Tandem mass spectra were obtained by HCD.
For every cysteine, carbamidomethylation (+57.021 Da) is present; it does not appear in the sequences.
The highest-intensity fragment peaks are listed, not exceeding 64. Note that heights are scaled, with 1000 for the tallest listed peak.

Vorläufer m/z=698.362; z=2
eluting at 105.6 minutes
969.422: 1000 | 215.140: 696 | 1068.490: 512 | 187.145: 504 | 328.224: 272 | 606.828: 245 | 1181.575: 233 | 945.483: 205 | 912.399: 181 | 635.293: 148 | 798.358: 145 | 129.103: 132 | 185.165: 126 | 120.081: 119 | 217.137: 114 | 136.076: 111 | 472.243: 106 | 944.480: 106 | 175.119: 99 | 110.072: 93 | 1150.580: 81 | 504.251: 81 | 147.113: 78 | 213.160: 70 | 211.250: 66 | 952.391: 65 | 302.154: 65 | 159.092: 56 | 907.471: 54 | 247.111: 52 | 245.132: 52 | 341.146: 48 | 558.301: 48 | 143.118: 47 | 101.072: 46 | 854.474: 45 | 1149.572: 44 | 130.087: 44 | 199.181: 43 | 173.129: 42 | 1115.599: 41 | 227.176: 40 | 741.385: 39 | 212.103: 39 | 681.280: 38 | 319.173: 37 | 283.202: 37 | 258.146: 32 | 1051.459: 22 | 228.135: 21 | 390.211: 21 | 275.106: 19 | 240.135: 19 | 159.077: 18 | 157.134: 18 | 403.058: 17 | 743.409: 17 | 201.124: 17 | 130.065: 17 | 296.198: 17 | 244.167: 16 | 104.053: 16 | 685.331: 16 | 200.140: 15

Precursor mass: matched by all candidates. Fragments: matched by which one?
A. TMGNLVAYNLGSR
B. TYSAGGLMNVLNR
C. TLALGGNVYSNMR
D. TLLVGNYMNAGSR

The answer is TLLVGNYMNAGSR, option D.

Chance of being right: 90%
Peak annotations: y9 (969.422), b2 (215.140), y10 (1068.490), a2 (187.145), b3 (328.224), y11 (1181.575), y8 (912.399), y6 (635.293), y7 (798.358), internal LV-CO (185.165), imm Y (136.076), y1 (175.119), y5 (504.251), internal LV (213.160), y9-NH3 (952.391), internal LL-CO (199.181), internal LL (227.176), y3 (319.173), y10-NH3 (1051.459), y4 (390.211), b7-H2O (743.409), imm M (104.053)